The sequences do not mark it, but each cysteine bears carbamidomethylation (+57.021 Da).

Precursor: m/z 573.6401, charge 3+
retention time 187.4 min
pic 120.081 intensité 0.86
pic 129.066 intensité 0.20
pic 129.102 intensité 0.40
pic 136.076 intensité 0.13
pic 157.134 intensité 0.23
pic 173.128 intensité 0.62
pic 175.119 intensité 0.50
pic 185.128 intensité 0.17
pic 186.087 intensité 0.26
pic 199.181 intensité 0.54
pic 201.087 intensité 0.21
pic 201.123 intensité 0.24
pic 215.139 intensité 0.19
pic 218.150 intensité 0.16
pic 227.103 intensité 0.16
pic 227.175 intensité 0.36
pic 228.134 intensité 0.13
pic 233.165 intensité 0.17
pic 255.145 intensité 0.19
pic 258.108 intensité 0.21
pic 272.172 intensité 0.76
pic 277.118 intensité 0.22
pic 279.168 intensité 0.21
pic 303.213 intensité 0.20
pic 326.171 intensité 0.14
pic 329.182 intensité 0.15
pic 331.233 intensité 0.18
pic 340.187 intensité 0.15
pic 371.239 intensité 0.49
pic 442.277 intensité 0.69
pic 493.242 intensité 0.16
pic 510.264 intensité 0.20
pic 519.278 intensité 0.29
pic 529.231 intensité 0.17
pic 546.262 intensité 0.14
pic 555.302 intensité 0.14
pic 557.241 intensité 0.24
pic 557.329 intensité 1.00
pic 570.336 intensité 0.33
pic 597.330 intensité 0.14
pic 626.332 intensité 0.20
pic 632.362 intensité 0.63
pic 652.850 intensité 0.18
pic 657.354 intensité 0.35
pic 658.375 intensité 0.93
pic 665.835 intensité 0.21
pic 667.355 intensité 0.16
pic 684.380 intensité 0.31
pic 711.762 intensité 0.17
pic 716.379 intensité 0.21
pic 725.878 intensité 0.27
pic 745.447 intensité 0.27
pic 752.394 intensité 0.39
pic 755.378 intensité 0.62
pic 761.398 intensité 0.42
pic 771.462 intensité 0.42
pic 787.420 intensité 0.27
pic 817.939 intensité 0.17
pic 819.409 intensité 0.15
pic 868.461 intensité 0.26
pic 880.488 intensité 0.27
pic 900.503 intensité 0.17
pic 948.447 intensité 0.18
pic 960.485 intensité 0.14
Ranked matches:
1. ILFEMGGAEITPEIAK - 90%
Formula: C78H127N17O24S | Bond coverage: 7 of 15
Assignments:
- 120.081: imm F
- 129.102: y1-H2O
- 186.087: int(GGA)
- 199.181: a2
- 201.123: y2-NH3
- 218.150: y2
- 227.175: b2
- 258.108: int(GAE)
- 279.168: y5^2+
- 331.233: y3
- 340.187: int(PEI)
- 557.329: y5
- 658.375: y6
- 771.462: y7
- 819.409: b8
- 900.503: y8
- 948.447: b9

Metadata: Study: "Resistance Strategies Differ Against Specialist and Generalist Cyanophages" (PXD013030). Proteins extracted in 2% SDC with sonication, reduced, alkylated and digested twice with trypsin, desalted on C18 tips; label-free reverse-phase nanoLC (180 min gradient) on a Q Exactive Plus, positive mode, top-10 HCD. Sample details: organism: Synechococcus; treatment: uninfected. Proteolysis: trypsin. Precursor fragmentation: HCD.